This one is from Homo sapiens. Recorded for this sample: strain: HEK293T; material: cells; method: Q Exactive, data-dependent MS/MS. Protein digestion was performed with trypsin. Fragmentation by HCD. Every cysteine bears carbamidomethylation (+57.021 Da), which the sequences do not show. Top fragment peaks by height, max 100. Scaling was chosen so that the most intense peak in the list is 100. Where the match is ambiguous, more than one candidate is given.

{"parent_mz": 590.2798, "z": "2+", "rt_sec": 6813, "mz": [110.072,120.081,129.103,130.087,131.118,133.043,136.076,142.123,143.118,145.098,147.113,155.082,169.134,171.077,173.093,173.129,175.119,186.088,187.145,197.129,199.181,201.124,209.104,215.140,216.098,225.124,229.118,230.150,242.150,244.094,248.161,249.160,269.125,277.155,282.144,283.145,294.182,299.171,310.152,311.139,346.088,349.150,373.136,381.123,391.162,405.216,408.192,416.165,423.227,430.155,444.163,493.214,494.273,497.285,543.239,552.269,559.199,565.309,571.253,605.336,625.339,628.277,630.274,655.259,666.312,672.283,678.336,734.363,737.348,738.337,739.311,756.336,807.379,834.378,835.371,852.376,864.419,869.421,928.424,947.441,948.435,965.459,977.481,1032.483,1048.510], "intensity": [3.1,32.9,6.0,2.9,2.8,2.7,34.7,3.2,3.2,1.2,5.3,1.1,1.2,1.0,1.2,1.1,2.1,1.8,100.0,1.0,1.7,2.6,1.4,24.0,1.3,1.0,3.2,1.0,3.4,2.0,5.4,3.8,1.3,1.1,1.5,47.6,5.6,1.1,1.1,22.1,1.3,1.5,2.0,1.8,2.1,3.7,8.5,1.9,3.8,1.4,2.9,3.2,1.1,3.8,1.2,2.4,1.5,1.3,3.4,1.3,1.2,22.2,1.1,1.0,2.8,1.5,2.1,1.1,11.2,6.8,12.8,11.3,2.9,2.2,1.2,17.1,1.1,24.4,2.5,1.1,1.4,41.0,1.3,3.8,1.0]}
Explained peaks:
120.08: F immonium
129.10: y1-H2O
130.09: y1-NH3
133.04: C(cam) immonium
136.08: Y immonium
147.11: y1
186.09: internal-QG
230.15: y2-H2O
242.15: internal-LQ
248.16: y2
249.16: internal-YL-CO
277.16: internal-YL
283.15: a2
299.17: internal-LQG
311.14: b2
349.15: internal-QGY
381.12: internal-GYC
391.16: y3-NH3
405.22: internal-YLQ
408.19: y3
571.25: y4
628.28: y5
739.31: y6-NH3
756.34: y6
869.42: y7
1032.48: y8
Peptide call: FYLQGYCTK
Estimated confidence: 0.99
PTMs: only the fixed ones; Elemental formula: C55H78N12O15S; Bond coverage: 8 of 8; Protein: Zinc finger CCCH domain-containing protein 6 (ZC3H6, P61129); Location: 309-317; Taxon: Homo sapiens; Observed mass: 1178.545 Da; Residues whose order the peaks leave open: none